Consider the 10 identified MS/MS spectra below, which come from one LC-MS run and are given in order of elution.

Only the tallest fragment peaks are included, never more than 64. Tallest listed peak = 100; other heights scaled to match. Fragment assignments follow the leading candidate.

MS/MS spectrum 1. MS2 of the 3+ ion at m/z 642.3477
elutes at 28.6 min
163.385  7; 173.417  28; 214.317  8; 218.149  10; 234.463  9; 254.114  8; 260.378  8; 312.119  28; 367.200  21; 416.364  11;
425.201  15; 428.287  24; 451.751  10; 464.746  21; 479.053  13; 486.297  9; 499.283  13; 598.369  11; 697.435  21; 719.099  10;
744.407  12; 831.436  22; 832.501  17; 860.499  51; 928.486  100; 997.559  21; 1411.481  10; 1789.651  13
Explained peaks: 744.407: y6; 831.436: y7 +S; 928.486: y8 +P; 464.746: y8^2+; 598.369: b6; 697.435: b7 +V; 860.499: b8 +Y; 997.559: b9 +H; 499.283: b9^2+; 832.501: a8
Candidates, best first:
1. TRIAGVVYHPSNNELVR (highly likely, 90%)

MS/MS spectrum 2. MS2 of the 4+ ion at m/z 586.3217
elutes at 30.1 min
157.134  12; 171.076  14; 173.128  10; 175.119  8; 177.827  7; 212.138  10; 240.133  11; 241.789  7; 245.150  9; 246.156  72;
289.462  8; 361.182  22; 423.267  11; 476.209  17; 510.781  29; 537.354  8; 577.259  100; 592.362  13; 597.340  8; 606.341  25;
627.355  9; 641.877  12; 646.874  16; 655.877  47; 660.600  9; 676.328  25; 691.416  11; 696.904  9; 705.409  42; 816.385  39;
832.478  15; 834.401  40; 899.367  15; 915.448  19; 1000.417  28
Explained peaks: 175.119: y1 +R; 246.156: y2 +A; 361.182: y3 +D; 476.209: y4 +D; 577.259: y5 +T; 676.328: y6 +V; 834.401: y8 +GT; 627.355: b6; 606.341: b12^2+; 655.877: b13^2+ +V; 705.409: b14^2+ +V; 816.385: y8-H2O; 915.448: y9-H2O; 423.267: b4-H2O; 212.138: b4-H2O^2+; 597.340: b12-H2O^2+; 646.874: b13-H2O^2+; 696.904: b14-NH3^2+; 157.134: a2
Candidates, best first:
1. ALKQEGAANKTVVVVGTVTDDAR (almost certain, 99%)

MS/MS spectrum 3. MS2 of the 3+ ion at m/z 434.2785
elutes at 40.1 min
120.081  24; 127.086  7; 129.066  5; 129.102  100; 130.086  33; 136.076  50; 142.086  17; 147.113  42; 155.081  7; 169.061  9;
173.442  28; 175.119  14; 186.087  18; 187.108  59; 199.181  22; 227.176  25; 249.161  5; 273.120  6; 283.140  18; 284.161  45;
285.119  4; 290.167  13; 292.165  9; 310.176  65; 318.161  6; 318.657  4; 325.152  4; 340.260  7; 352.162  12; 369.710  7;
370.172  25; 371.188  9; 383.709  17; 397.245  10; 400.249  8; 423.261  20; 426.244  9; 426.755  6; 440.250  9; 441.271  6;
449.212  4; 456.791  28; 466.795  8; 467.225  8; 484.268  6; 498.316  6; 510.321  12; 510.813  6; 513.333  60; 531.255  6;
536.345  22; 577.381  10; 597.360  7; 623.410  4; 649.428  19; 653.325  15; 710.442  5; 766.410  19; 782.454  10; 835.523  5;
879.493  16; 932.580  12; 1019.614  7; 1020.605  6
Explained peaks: 175.119: y1 +R; 400.249: y7^2+; 456.791: y8^2+ +L; 513.333: y9^2+ +L; 577.381: y10^2+ +K; 498.316: y4-NH3; 120.081: immonium F
Candidates, best first:
1. FKLLNGLAIRR (highly likely, 90%)

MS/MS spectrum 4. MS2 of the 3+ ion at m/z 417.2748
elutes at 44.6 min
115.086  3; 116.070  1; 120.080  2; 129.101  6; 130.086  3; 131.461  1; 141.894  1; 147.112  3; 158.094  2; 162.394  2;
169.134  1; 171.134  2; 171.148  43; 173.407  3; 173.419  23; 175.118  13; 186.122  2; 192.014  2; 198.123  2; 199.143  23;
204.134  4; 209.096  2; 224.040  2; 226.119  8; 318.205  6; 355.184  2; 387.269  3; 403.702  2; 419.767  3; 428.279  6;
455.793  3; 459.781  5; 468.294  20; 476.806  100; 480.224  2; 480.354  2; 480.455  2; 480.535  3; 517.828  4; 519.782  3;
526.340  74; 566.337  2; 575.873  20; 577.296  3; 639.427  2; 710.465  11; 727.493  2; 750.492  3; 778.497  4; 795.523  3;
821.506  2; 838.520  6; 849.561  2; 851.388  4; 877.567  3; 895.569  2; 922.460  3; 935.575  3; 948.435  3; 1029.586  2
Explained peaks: 175.118: y1 +R; 387.269: y3 +VL; 727.493: y6 +ALR; 428.279: y7^2+ +Q; 476.806: y8^2+ +P; 318.205: y8^3+; 526.340: y9^2+ +V; 575.873: y10^2+ +V; 199.143: b2 +VV; 158.094: y1-NH3; 639.427: y5-NH3; 710.465: y6-NH3; 838.520: y7-NH3; 419.767: y7-NH3^2+; 935.575: y8-NH3; 468.294: y8-NH3^2+; 517.828: y9-NH3^2+; 171.148: a2; 198.123: int(PQ-CO); 226.119: int(PQ); 566.337: int(PQALR)
Candidates, best first:
1. VVVPQALRVLR (almost certain, 99%)

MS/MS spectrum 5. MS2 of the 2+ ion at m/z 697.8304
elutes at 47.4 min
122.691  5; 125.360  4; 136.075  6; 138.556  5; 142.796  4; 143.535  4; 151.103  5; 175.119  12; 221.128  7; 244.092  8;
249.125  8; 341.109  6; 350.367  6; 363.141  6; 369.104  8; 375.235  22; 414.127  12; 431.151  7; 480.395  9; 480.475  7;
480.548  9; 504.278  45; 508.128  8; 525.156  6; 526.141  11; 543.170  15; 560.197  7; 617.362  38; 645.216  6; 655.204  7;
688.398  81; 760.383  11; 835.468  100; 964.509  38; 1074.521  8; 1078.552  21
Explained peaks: 175.119: y1 +R; 375.235: y3 +SI; 504.278: y4 +E; 617.362: y5 +I; 688.398: y6 +A; 835.468: y7 +F; 964.509: y8 +E; 1078.552: y9 +N; 431.151: b4; 560.197: b5 +E; 414.127: b4-NH3; 543.170: b5-NH3; 244.092: int(NE)
Candidates, best first:
1. SDNNEFAIESIR (almost certain, 99%)

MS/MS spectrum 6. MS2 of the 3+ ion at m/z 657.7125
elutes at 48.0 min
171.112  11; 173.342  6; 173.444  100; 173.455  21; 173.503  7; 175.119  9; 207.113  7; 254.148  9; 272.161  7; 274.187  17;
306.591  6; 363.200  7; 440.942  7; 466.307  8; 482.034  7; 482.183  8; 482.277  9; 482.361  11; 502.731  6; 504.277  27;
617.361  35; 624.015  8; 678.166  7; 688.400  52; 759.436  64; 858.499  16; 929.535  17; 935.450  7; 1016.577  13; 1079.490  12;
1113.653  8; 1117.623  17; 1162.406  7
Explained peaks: 175.119: y1 +R; 274.187: y2 +V; 504.277: y4 +TE; 617.361: y5 +L; 688.400: y6 +A; 759.436: y7 +A; 858.499: y8 +V; 929.535: y9 +A; 1016.577: y10 +S; 1117.623: y11 +T; 171.112: b2 +LG; 272.161: b3 +T; 254.148: b3-H2O; 466.307: b5-H2O
Candidates, best first:
1. LGTLVNQKTSAVAALTEVR (almost certain, 99%)

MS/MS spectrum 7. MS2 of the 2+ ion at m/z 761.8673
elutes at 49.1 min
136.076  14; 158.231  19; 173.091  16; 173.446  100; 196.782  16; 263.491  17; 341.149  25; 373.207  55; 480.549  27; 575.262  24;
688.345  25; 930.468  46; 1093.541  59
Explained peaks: 373.207: y3 +PEK; 575.262: y5 +SD; 688.345: y6 +L; 930.468: y8 +EI; 1093.541: y9 +Y; 341.149: b4-H2O; 173.091: a2; 136.076: immonium Y
Candidates, best first:
1. EASAAYEILSDPEK (highly likely, 90%)

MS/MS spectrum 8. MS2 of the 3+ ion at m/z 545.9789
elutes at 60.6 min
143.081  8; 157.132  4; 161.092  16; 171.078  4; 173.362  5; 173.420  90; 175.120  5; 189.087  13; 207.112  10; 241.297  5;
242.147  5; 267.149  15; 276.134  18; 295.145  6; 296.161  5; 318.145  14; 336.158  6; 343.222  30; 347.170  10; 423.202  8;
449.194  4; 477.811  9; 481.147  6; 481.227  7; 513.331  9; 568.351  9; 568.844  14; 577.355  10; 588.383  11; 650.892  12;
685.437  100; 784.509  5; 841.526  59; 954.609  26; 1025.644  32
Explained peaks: 175.120: y1 +R; 588.383: y5; 685.437: y6 +P; 343.222: y6^2+; 784.509: y7 +V; 841.526: y8 +G; 954.609: y9 +L; 477.811: y9^2+; 1025.644: y10 +A; 513.331: y10^2+; 577.355: y11^2+ +Q; 650.892: y12^2+ +F; 189.087: b2 +TS; 336.158: b3 +F; 568.351: y11-H2O^2+; 568.844: y11-NH3^2+; 171.078: b2-H2O; 318.145: b3-H2O; 161.092: a2; 267.149: int(FF-CO); 276.134: int(FQ); 295.145: int(FF); 347.170: int(FQA); 423.202: int(FFQ)
Candidates, best first:
1. TSFFQALGVPTKIAR (almost certain, 99%)

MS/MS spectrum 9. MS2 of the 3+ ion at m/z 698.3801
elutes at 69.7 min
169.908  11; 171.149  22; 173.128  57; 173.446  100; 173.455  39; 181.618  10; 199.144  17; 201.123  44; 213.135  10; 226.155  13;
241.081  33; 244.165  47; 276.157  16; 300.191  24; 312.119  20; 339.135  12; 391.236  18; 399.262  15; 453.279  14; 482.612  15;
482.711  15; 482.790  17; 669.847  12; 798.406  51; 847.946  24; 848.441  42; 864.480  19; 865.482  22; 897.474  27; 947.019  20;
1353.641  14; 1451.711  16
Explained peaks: 244.165: y2 +PK; 391.236: y3 +F; 669.847: y11^2+; 798.406: y14^2+ +GTV; 847.946: y15^2+ +V; 897.474: y16^2+ +V; 947.019: y17^2+ +V; 201.123: b2 +TV; 300.191: b3 +V; 399.262: b4 +V; 226.155: y2-H2O; 173.128: a2; 171.149: int(VV-CO); 199.144: int(VV); 848.441: y15^2+ 13C
Candidates, best first:
1. TVVVVGTVTDDARIFEFPK (highly likely, 90%)

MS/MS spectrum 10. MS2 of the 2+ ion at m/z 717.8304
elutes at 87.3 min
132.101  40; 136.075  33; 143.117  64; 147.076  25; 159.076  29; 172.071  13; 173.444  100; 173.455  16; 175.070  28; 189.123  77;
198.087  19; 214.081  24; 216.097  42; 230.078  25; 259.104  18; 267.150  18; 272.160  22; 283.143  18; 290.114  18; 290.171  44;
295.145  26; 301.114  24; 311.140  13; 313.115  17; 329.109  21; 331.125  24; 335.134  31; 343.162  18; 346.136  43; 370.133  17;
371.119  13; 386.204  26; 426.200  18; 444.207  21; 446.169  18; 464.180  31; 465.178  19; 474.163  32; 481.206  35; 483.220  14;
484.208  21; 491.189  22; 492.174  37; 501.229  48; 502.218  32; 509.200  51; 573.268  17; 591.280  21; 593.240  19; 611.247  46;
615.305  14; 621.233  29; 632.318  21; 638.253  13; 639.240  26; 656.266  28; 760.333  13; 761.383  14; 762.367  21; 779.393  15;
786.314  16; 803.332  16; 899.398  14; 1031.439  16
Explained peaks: 132.101: y1 +I; 189.123: y2 +G; 290.171: y3 +T; 632.318: y6 +LDN; 779.393: y7 +F; 175.070: b2 +SS; 346.136: b4 +GN; 509.200: b5 +Y; 656.266: b6 +F; 803.332: b7 +F; 1031.439: b9 +LD; 272.160: y3-H2O; 386.204: y4-H2O; 501.229: y5-H2O; 502.218: y5-NH3; 615.305: y6-NH3; 761.383: y7-H2O; 762.367: y7-NH3; 214.081: b3-H2O; 329.109: b4-NH3; 491.189: b5-H2O; 492.174: b5-NH3; 638.253: b6-H2O; 639.240: b6-NH3; 786.314: b7-NH3; 899.398: b8-NH3; 147.076: a2; 481.206: a5; 159.076: int(TG); 172.071: int(GN); 198.087: int(NT-H2O); 216.097: int(NT); 230.078: int(DN); 259.104: int(SGN); 267.150: int(FF-CO); 283.143: int(YF-CO); 295.145: int(FF); 311.140: int(YF); 313.115: int(DNT-H2O); 331.125: int(DNT); 335.134: int(GNY); 343.162: int(LDN); 444.207: int(LDNT); 136.075: immonium Y
Candidates, best first:
1. SSGNYFFLDNTGI (almost certain, 99%)

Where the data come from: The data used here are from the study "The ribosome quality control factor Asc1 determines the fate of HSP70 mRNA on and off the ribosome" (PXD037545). Organism of origin: Saccharomyces cerevisiae. Sample conditions: strain: BY4741; material: cell lysate; genotype: Asc1-3xFLAG tagged; treatment: heat shock 42°C; time: 1 h; medium: YPD; extract: anti-FLAG immunoprecipitation. enzyme=trypsin. The instrument used was Orbitrap Fusion.